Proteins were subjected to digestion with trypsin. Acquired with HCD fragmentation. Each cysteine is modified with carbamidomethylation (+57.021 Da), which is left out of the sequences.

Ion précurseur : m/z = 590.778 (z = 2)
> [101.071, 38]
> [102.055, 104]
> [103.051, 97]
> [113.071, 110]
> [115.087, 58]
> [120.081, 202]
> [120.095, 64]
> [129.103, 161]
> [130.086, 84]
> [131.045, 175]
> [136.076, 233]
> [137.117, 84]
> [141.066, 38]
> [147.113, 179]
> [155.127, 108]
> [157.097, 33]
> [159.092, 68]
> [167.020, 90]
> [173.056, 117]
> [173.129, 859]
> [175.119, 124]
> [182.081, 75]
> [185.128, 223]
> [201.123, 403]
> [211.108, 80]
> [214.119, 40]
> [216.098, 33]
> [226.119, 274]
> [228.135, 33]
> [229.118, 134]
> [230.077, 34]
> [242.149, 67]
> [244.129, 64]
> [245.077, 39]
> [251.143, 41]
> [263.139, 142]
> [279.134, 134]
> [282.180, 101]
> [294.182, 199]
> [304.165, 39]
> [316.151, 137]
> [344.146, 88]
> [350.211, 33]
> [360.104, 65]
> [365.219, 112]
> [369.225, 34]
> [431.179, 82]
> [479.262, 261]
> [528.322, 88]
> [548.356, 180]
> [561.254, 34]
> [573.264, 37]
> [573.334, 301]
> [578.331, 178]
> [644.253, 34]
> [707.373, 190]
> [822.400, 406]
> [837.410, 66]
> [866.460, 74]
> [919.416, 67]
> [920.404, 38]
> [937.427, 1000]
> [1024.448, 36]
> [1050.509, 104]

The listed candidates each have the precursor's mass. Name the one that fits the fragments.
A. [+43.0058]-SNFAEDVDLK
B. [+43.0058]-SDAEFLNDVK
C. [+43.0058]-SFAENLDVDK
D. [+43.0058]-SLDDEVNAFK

Candidate D. Matched b and y ions by option: 3 for A, 3 for B, 4 for C and 11 for D.

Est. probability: 0.99
Ion assignments: 147.113: y1; 294.182: y2; 365.219: y3; 479.262: y4; 578.331: y5; 707.373: y6; 822.400: y7; 937.427: y8; 1050.509: y9; 131.045: b1; 244.129: b2; 129.103: y1-H2O; 130.086: y1-NH3; 919.416: y8-H2O; 920.404: y8-NH3; 226.119: b2-H2O; 103.051: a1; 201.123: int LD-CO; 214.119: int VN; 229.118: int LD; 245.077: int DE; 344.146: int LDD; 360.104: int DDE; 102.055: E immonium; 120.081: F immonium